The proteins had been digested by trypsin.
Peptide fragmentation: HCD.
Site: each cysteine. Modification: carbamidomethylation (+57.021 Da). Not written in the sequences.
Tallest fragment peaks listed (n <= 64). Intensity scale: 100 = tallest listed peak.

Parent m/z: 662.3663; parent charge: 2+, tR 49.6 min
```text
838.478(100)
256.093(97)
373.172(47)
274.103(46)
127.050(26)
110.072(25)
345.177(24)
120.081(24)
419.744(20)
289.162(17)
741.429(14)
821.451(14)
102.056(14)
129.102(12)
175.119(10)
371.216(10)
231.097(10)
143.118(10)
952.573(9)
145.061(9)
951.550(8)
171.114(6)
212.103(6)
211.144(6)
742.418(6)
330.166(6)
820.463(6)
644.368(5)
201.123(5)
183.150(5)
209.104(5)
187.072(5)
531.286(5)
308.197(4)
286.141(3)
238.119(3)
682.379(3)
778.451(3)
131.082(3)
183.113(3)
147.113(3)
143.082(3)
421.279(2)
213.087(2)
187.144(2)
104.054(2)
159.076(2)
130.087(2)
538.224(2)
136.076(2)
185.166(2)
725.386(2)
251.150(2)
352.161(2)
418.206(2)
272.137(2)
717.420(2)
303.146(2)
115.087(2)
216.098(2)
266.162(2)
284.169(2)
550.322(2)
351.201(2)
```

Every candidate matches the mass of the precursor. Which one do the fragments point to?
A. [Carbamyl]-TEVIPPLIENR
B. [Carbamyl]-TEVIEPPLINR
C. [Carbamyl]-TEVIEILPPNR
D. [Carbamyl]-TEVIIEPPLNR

A - [Carbamyl]-TEVIPPLIENR. Compare the matched b and y ions: 13 for A, 8 for B, 8 for C and 9 for D.

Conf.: 99%
Assignments: 838.48 y7+, 256.09 b2-H2O+, 373.17 b3+, 274.10 b2+, 345.18 a3+, 419.74 y7++, 289.16 y2+, 741.43 y6+, 821.45 y7-NH3+, 102.06 E immonium, 175.12 y1+, 371.22 y6++, 145.06 b1+, 951.55 y8+, 211.14 int. IP, 820.46 y7-H2O+, 644.37 y5+, 183.15 int. IP-CO, 531.29 y4+, 308.20 int. IPP, 421.28 int. IPPL, 418.21 y3+, 272.14 y2-NH3+, 550.32 int. PPLIE